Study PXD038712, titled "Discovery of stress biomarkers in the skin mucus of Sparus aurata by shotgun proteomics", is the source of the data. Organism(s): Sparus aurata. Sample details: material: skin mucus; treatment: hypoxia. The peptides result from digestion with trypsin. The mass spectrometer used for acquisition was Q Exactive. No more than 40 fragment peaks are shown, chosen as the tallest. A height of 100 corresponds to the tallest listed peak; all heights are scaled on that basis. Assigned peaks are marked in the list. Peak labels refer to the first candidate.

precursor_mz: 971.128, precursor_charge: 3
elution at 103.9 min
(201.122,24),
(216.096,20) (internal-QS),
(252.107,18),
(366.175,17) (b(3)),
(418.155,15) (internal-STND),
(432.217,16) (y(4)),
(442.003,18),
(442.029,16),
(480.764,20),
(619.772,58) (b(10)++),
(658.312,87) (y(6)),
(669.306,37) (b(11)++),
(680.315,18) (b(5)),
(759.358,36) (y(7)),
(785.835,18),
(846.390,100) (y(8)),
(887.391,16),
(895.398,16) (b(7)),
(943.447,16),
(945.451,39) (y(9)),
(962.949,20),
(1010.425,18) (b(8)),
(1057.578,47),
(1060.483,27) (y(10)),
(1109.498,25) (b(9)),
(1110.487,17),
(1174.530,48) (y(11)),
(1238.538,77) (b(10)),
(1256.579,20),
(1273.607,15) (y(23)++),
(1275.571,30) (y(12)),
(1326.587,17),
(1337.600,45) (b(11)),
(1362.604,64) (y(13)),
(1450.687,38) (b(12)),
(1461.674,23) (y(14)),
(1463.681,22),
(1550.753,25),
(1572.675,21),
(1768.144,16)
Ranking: {"VHEWQSQDVEVLVSTNDVSTPEGAER": "99%"}
PTMs: none
Elemental formula: C123H191N35O47
Theoretical neutral mass: 2910.3632 Da
Matched intensity: 71%
Cleavages seen: 17 of 25
Source protein: Fatty acid synthase (FASN, A0A671VFH0)
Taxon: Sparus aurata
Precursor neutral mass: 2910.362 Da
Residues whose order the peaks leave open: V1-E3, W4-Q5, S6-Q7, P21-E22, G23-R26